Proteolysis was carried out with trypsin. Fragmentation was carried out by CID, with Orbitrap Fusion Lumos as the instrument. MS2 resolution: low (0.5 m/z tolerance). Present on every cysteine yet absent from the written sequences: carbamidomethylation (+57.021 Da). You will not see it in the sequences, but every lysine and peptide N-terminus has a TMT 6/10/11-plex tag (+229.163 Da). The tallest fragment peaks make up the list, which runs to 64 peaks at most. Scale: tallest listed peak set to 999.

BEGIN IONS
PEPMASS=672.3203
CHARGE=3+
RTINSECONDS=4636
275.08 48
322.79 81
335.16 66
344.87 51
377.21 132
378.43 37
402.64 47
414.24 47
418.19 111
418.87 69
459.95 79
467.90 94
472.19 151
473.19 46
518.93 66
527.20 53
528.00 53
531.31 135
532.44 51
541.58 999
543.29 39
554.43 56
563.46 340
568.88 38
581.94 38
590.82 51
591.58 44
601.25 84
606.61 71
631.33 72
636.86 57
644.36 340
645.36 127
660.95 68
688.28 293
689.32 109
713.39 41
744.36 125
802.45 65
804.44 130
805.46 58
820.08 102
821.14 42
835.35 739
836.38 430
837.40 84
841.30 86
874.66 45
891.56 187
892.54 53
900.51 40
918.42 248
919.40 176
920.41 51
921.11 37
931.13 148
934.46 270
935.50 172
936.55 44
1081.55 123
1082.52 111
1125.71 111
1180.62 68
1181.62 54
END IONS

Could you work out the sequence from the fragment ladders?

The precursor at m/z 672.3203 with charge 3+ has a neutral mass of 2013.939 Da.

y ions: C-terminus first, starting mass water plus a proton (19.018):
y2 335.16: +316.14 = possibly C(+57.02) + R (order not shown)
y3 472.19: +137.03 = H
y4 601.25: +129.06 = E
y5 688.28: +87.03 = S
y6 835.35: +147.07 = F
y7 934.46: +99.11 = V
The last y ion falls 1080.49 short of MH+, which corresponds to a stretch that the mass alone does not identify

b ladder (N-terminus first), start = proton (1.007):
b1 377.21: +376.20 = F with the terminal +229.16
b3 531.31: +154.10 = possibly G + P (order not shown)
b4 644.36: +113.05 = L/I
b5 804.44: +160.08 = C(+57.02)
b6 918.42: +113.98 = N
b7 1081.55: +163.13 = Y
b8 1180.62: +99.07 = V

From these steps alone: F[154.10 Da]LCNYVFSEH[316.14 Da]. Mass does not tell L from I, so L stands for either.

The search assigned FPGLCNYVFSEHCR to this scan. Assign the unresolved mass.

PG weighs 154.074, for the gap of 154.10.
C[+57.0215]R weighs 316.132, for the gap of 316.14.
The whole peptide comes to 2013.939 Da, against 2013.939 measured.

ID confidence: 0.99
Peak identities: b4 2+ at 322.79; y2 at 335.16; b1 at 377.21; y6 2+ at 418.19; y7 2+ at 467.90; y3 at 472.19; y3 isotope at 473.19; b3 at 531.31; b7 2+ at 541.58; b8-H2O 2+ at 581.94; b8 2+ at 590.82; y4 at 601.25; b4 at 644.36; b4 isotope at 645.36; y5 at 688.28; y5 isotope at 689.32; b5 at 804.44; b5 isotope at 805.46; y13 2+ at 820.08; y6 at 835.35; y6 isotope at 836.38; b12 2+ at 841.30; b6-H2O at 900.51; b6 at 918.42; b6 isotope at 919.40; b13 2+ at 921.11; y7 at 934.46; y7 isotope at 935.50; b7 at 1081.55; b8 at 1180.62; b8 isotope at 1181.62